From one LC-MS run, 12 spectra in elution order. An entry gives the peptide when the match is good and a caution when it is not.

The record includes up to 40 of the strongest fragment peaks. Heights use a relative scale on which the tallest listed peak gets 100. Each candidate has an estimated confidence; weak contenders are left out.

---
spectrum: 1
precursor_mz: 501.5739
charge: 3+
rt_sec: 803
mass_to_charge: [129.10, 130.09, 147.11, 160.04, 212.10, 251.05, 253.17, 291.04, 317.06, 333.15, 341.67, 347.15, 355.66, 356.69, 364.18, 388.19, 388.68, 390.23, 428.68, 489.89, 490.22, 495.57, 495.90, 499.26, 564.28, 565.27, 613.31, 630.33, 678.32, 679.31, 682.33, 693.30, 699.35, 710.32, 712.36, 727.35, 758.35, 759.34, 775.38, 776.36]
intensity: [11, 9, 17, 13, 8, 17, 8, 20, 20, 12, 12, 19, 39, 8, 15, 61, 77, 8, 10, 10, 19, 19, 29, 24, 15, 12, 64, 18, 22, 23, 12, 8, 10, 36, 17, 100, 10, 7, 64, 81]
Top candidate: IRNDNNPNM[Oxidation]S[Formyl]GVK - probable
PTMs: oxidation on M9 and formylation on S10
Theoretical neutral mass: 1501.6943 Da
Assigned peaks:
  129.10 y1-H2O
  130.09 y1-NH3
  147.11 y1
  212.10 int(NP)
  253.17 b2-NH3
  355.66 b6-NH3^2
  356.69 y7-CH4SO^2
  364.18 b6^2
  388.68 y7^2
  495.57 parent-H2O^3
  495.90 parent-NH3^3
  499.26 b4
  565.27 y5
  613.31 b5
  679.31 y6
  699.35 a6
  710.32 b6-NH3
  712.36 y7-CH4SO
  727.35 b6
  758.35 y7-H2O
  759.34 y7-NH3
  776.36 y7

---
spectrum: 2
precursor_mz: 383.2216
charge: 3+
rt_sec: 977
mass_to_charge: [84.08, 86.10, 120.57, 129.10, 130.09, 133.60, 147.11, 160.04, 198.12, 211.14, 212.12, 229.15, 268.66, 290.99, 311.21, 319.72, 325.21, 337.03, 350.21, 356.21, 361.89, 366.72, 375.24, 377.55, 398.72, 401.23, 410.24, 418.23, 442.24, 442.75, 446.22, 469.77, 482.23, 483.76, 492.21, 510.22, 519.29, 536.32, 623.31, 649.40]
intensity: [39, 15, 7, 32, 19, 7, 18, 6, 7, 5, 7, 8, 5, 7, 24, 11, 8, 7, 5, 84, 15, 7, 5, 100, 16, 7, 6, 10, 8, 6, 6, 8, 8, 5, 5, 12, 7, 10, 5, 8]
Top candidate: no reliable match

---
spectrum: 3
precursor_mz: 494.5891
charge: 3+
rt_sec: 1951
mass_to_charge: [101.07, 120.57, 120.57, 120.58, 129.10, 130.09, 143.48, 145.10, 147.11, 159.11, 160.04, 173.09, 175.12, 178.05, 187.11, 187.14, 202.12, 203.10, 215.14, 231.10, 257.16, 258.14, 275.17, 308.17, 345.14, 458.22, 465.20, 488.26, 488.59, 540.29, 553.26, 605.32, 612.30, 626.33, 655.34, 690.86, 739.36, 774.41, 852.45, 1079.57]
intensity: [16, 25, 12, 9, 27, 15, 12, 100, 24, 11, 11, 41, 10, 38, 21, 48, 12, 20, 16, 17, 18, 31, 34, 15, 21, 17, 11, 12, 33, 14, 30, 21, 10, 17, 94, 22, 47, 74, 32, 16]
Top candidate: TATENLIK[Carboxymethyl]YDQK - likely
Assigned peaks:
  101.07 immonium Q
  129.10 y1-H2O
  130.09 y1-NH3
  145.10 a2
  147.11 y1
  173.09 b2
  203.10 int(TE-CO)
  231.10 int(TE)
  257.16 y2-H2O
  258.14 y2-NH3
  275.17 y2
  345.14 int(TEN)
  458.22 int(TENL)
  465.20 int(K[Carboxymethyl]YD)
  488.59 parent-H2O^3
  540.29 y8^2
  553.26 y4
  612.30 b6-H2O
  655.34 y10^2
  690.86 y11^2
  739.36 y5
  852.45 y6
  1079.57 y8

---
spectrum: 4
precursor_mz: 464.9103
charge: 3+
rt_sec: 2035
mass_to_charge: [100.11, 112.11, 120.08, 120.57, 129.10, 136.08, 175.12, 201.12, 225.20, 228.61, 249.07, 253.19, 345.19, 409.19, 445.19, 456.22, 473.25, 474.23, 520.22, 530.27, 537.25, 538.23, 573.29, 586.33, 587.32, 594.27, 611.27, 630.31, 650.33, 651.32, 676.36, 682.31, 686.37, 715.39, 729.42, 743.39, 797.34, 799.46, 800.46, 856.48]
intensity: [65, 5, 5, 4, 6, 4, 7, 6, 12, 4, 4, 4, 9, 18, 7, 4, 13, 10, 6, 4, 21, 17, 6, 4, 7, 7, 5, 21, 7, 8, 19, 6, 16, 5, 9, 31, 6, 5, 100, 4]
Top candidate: KLSD[Carbamidomethyl]ELLQSM[Oxidation]R - unlikely; KLSDE[Carbamidomethyl]LLQSM[Oxidation]R - unlikely; K[Carbamidomethyl]LSDELLQSM[Oxidation]R - unlikely
The peaks do not settle the modification site.
Assigned peaks for the first candidate:
  175.12 y1
  345.19 y3-CH4SO
  409.19 y3
  473.25 y4-CH4SO
  520.22 y4-NH3
  537.25 y4
  586.33 y5-CH4SO
  630.31 b5
  650.33 y5
  743.39 b6
  856.48 b7

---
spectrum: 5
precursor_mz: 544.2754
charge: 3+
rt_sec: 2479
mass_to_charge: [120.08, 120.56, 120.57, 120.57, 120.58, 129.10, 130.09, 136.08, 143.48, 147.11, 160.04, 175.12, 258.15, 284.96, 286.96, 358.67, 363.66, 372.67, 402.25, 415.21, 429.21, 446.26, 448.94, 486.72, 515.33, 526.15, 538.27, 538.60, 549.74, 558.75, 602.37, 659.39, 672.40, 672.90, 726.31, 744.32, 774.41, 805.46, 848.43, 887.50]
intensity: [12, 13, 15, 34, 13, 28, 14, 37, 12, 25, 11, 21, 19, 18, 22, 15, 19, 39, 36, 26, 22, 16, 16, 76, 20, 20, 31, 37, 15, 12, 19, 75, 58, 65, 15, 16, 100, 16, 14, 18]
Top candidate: [Delta:H(2)C(2)]-EAPYDPSKDSILNR - unlikely
Assigned peaks:
  136.08 immonium Y
  175.12 y1
  402.25 y3
  515.33 y4
  538.27 parent-H2O^3
  538.60 parent-NH3^3
  549.74 b10-H2O^2
  558.75 b10^2
  602.37 y5

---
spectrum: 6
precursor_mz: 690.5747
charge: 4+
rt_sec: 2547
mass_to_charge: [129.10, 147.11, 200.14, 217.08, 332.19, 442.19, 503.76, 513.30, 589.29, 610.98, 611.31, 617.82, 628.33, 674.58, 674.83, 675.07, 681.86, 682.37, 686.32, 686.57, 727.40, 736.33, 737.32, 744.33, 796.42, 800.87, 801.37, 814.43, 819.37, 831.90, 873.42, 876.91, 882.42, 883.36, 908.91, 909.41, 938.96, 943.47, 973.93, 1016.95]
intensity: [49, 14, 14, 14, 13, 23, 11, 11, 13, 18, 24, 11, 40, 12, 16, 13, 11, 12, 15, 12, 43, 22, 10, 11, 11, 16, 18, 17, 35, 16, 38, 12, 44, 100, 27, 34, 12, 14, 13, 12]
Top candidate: AKAELDVSESELKDM[Oxidation]TIMM[Dioxidation]EQGQK - possible; AKAELDVSESELKDM[Oxidation]TIM[Dioxidation]MEQGQK - unlikely
The peaks do not settle the modification site.
Assigned peaks for the first candidate:
  129.10 y1-H2O
  147.11 y1
  200.14 b2
  217.08 int(SE)
  332.19 y3
  442.19 y7^2
  513.30 b5
  589.29 y5
  628.33 b6
  674.58 parent-CH4SO^4
  674.83 parent-CH4SO^4 13C
  675.07 parent-CH4SO^4 13C2
  686.32 parent-NH3^4
  686.57 parent-NH3^4 13C
  727.40 b7
  744.33 y12^2
  796.42 b8-H2O
  800.87 y13^2
  801.37 y13^2 13C
  814.43 b8
  831.90 b15^2
  873.42 b16-H2O^2
  876.91 y15-CH4SO^2
  882.42 b16^2
  883.36 y7
  908.91 y15^2
  909.41 y15^2 13C
  938.96 b17^2
  943.47 b9
  1016.95 y17^2

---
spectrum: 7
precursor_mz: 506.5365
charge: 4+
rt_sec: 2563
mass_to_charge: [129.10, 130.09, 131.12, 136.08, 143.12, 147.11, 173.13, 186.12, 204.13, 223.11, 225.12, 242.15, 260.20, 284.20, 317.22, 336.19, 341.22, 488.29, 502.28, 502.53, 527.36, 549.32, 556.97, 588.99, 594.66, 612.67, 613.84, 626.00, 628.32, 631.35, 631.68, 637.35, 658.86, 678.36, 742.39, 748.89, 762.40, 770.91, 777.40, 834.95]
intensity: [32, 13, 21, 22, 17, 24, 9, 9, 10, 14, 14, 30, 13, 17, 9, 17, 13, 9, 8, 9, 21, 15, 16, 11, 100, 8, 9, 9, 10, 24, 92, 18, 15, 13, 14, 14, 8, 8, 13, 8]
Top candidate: none found

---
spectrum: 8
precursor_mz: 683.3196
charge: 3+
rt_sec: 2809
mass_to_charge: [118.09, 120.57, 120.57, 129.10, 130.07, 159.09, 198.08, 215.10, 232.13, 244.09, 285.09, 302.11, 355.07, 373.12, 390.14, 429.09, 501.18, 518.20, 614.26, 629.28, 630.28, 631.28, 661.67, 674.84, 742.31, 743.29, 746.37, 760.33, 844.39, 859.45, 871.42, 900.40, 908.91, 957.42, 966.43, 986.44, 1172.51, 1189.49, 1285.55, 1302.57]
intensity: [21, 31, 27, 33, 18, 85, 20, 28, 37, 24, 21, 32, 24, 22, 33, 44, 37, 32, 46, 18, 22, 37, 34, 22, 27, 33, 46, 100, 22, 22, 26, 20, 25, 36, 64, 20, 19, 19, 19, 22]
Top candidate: QNM[Oxidation]QLEWDQLKEQENV - confident
PTMs: oxidation on M3
Theoretical neutral mass: 2046.9317 Da
Assigned peaks:
  118.09 y1
  159.09 immonium W
  215.10 y2-NH3
  232.13 y2
  244.09 int(DQ)
  302.11 int(WD)
  373.12 b3-NH3
  390.14 b3
  501.18 b4-NH3
  518.20 b4
  614.26 b5-NH3
  631.28 b5
  746.37 y6
  760.33 b6
  844.39 b13^2
  859.45 y7
  900.40 b14-NH3^2
  908.91 b14^2
  957.42 b15-NH3^2
  1189.49 b9
  1285.55 b10-NH3
  1302.57 b10

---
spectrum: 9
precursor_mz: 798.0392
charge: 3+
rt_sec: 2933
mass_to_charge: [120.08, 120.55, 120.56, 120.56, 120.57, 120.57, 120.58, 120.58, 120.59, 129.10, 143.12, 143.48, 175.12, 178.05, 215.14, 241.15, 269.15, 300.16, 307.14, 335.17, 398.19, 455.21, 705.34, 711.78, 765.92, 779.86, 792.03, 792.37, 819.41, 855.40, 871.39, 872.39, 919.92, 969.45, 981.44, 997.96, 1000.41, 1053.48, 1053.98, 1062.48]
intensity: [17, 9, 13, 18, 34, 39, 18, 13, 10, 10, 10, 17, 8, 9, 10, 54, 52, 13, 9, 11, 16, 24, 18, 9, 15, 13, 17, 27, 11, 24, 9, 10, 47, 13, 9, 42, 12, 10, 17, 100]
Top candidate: [Delta:H(2)C(2)]-IEEGVENADC[Carbamidomethyl]RIVQANFNC[Carbamidomethyl]K - unlikely
Assigned peaks:
  120.08 immonium F
  129.10 y1-H2O
  241.15 a2
  269.15 b2
  307.14 y2
  398.19 b3
  455.21 b4
  705.34 y11^2
  792.03 parent-H2O^3
  792.37 parent-NH3^3
  855.40 y14^2
  919.92 y15^2
  969.45 y16^2
  997.96 y17^2
  1053.48 y18-H2O^2
  1053.98 y18-NH3^2
  1062.48 y18^2

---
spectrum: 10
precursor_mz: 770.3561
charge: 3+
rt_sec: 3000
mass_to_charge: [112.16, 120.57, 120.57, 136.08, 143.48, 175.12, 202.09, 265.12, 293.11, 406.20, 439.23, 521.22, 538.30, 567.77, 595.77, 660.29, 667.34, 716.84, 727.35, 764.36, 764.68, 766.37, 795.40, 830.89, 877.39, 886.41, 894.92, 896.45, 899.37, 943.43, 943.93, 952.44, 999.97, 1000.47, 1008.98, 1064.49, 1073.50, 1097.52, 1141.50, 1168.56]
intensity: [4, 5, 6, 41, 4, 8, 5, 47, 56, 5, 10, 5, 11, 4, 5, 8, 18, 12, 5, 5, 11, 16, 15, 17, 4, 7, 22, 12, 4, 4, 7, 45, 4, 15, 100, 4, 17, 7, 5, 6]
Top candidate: YELDQEVIEASNTQEVTYR, carrying a sodium ion in place of a proton (+21.982 Da) at an undetermined site - probable
Assigned peaks:
  136.08 immonium Y
  175.12 y1
  265.12 a2
  293.11 b2
  406.20 b3
  439.23 y3
  521.22 b4
  538.30 y4
  660.29 y11^2
  667.34 y5
  716.84 y12^2
  764.36 parent-H2O^3
  764.68 parent-NH3^3
  766.37 y13^2
  795.40 y6
  830.89 y14^2
  877.39 b7
  886.41 y15-NH3^2
  894.92 y15^2
  896.45 y7
  943.43 y16-H2O^2
  943.93 y16-NH3^2
  952.44 y16^2
  999.97 y17-H2O^2
  1000.47 y17-NH3^2
  1008.98 y17^2
  1064.49 y18-H2O^2
  1073.50 y18^2
  1097.52 y9
  1141.50 b9
  1168.56 y10

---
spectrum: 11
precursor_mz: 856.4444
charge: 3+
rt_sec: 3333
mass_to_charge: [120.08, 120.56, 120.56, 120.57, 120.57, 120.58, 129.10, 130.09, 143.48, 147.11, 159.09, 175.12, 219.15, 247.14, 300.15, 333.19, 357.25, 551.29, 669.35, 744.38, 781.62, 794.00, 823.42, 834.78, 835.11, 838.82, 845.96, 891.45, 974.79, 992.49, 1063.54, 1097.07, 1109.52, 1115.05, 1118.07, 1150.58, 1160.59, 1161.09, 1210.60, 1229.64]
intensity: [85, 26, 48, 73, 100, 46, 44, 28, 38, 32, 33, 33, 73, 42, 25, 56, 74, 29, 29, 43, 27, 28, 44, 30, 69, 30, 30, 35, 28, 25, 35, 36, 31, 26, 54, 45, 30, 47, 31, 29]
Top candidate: VFEENEKPVHKFFM[Oxidation]TQIIWK as its M+1 isotope - probable
PTMs: oxidation on M14
Theoretical neutral mass: 2565.3090 Da
Assigned peaks:
  120.08 immonium F
  129.10 y1-H2O
  130.09 y1-NH3
  147.11 y1
  159.09 immonium W
  219.15 a2
  247.14 b2
  333.19 y2
  669.35 b11^2
  834.78 parent-CH4SO^3
  835.11 parent-CH4SO^3 13C
  845.96 y13^2
  1160.59 y18^2
  1161.09 y18^2 13C
  1229.64 y9

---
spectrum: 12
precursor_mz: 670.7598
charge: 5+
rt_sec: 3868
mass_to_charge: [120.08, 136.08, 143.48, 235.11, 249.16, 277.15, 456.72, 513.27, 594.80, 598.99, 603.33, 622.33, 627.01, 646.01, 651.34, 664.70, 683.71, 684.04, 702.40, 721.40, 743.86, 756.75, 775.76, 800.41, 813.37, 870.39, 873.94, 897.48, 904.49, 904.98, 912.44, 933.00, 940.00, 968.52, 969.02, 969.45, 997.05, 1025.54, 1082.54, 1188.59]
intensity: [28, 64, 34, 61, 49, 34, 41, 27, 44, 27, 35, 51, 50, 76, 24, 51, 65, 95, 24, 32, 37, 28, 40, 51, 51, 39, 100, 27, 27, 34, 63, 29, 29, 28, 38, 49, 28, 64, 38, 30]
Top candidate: DRPSVEEVIYLLAATELVHVDSDKNK[Carbamidomethyl]VPR - unlikely; DRPSVEEVIYLLAATELVHVDSDK[Carbamidomethyl]NKVPR - unlikely; DRPSVEEVIYLLAATELVH[Carbamidomethyl]VDSDKNKVPR - unlikely
The peaks do not settle the modification site.
Assigned peaks for the first candidate:
  136.08 immonium Y
  249.16 int(IY-CO)
  277.15 int(IY)
  456.72 b8^2
  513.27 b9^2
  594.80 b10^2
  622.33 y16^3
  646.01 y17^3
  651.34 b11^2
  683.71 y18^3
  684.04 y18^3 13C
  721.40 y19^3
  775.76 y20^3
  813.37 b7
  897.48 y15^2
  912.44 b8
  933.00 y16^2
  968.52 y17^2
  969.02 y17^2 13C
  1025.54 b9
  1188.59 b10

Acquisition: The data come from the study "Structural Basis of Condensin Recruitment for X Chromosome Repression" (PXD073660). Sample organism: Caenorhabditis elegans. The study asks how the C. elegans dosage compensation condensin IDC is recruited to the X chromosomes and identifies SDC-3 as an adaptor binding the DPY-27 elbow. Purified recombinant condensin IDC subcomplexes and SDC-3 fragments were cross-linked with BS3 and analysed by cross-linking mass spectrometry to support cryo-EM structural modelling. Recorded for this sample: treatment: BS3 cross-linking; dose: 0.5 mM BS3; extract: in-gel trypsin digest of cross-linked bands. Digestion of the proteins employed trypsin. Data acquired on Orbitrap Ascend.